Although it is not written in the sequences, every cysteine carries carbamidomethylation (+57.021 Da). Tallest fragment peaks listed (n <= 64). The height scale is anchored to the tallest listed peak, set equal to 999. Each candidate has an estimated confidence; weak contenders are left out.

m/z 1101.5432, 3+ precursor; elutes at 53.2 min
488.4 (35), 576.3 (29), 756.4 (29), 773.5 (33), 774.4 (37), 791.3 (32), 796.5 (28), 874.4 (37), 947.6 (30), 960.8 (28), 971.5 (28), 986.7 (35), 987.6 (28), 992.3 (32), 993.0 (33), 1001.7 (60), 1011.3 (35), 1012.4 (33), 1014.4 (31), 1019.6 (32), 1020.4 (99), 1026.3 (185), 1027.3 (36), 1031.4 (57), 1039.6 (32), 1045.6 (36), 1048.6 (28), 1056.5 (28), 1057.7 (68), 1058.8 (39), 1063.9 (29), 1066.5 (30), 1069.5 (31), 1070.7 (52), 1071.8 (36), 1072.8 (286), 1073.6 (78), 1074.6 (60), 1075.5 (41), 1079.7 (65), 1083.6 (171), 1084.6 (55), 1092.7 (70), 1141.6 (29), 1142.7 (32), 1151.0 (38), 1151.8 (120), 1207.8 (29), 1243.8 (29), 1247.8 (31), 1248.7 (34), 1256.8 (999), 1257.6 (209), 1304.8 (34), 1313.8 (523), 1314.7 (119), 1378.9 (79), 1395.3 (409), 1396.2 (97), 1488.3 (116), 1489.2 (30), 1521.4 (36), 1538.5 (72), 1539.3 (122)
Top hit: LITWYNPLSAPELELDQAGEN(+0.98)SVANWRSK (tentative, 45%); or LITWYNPLSAPELELDQAGENSVAN(+0.98)WRSK (speculative, 20%); or LITWYNPLSAPELELDQ(+0.98)AGENSVANWRSK (speculative, 15%); or other (speculative, 20%)
The doubt is over which residue is modified.
Assignments for the first candidate:
y4: 576.3
y8: 947.6
y11: 1248.7
y19++: 1072.8
y21++: 1151.8
y24++: 1313.8
y25++: 1395.3
y26++: 1488.3
y27+++: 1026.3
b6: 791.3
b8: 1001.7
b19++: 1056.5
y9-NH3: 1045.6
y27-H2O+++: 1020.4
b6-NH3: 774.4
b10-H2O: 1141.6
y23++ or b11: 1256.8

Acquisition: Experimental condition: run type: standard; material: synthetic tryptic peptide pool. MS/MS on Orbitrap Fusion ETD, fragmentation by CID. The fragment scans are low resolution (about ±0.5 m/z). Origin: chemical peptide synthesis.